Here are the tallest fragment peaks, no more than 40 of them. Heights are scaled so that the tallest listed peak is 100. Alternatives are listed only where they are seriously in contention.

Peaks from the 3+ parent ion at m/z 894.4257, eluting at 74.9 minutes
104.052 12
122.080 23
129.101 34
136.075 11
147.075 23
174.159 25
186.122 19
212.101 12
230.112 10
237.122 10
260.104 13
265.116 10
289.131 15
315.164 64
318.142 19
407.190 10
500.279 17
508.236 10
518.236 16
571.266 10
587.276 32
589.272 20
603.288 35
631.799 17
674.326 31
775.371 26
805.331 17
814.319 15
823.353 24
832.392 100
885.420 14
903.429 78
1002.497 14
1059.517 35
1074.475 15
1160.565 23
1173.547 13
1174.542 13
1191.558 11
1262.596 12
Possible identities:
1. YTAATSNNPATVAMQTGVAGTACGKPAQ | 99%
Formula: C111H181N33O40S2
Theoretical neutral mass: 2680.2585 Da
Precursor mass error: -1.2 ppm
Cleavages seen: 18 of 27
Taxon: Vibrio cholerae
Neutral mass: 2680.255 Da
Assigned peaks:
104.052: imm(M)
136.075: imm(Y)
147.075: y1
186.122: GK internal
212.101: NP internal
230.112: QT internal
237.122: a2
260.104: MQ internal
265.116: b2
289.131: CGK internal
315.164: y3
318.142: b3-H2O
407.190: b4
500.279: y5
508.236: b5
603.288: y6
674.326: y7
775.371: y8
823.353: b8
832.392: y9
885.420: y10-H2O
903.429: y10
1002.497: y11
1059.517: y12
1074.475: b11-H2O
1160.565: y13
1173.547: y25++
1191.558: b12
1262.596: b13

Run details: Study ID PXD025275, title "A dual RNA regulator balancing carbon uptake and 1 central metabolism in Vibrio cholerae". The sample originates from Vibrio cholerae O1 biovar El Tor str. N16961. Conditions of this sample: material: cell lysate immunoprecipitate; genotype: wild type with empty vector control; treatment: anti-FLAG pull-down; medium: LB; time: mid-log phase. Cleaved with trypsin. Acquired on Q Exactive Plus with HCD.